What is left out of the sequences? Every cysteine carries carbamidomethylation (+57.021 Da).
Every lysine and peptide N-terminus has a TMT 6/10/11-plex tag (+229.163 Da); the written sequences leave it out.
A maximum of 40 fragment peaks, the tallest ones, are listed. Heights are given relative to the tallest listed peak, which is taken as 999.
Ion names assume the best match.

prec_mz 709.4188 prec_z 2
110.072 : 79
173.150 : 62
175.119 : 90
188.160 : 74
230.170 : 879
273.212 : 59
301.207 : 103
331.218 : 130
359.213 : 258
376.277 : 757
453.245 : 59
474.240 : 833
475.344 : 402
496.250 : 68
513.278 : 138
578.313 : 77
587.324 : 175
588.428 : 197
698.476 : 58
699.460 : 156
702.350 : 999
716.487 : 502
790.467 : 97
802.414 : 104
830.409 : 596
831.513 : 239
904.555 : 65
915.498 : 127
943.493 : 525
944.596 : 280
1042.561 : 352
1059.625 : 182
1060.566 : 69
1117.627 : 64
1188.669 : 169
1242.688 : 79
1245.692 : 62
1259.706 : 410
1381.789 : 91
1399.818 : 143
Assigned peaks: 376.277 is y1 +K, 475.344 is y2 +V, 588.428 is y3 +L, 716.487 is y4 +Q, 831.513 is y5 +D, 944.596 is y6 +I, 1059.625 is y7 +D, 359.213 is b1 +E, 474.240 is b2 +D, 587.324 is b3 +I, 702.350 is b4 +D, 830.409 is b5 +Q, 943.493 is b6 +L, 1042.561 is b7 +V, 698.476 is y4-H2O, 699.460 is y4-NH3, 331.218 is a1, 802.414 is a5, 915.498 is a6, 230.170 is whole tag
What it could be:
1. EDIDQLVK: 99%
Modifications: only the fixed ones
Molecular formula: C57[13C]8H110N12[15N]2O20
Monoisotopic mass: 1416.8230 Da
Precursor error: +0.0 ppm
Intensity explained: 79%
Cleavages seen: 7 of 7
From protein: Carbamoyl phosphate synthase small chain (carA, P63729)
Protein positions: 137-144
Organism: Staphylococcus aureus
Precursor neutral mass: 1416.823 Da
Order not shown by the fragments: none

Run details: This sample is of Staphylococcus aureus origin. Cleavage enzyme: trypsin. Instrument used: Q Exactive.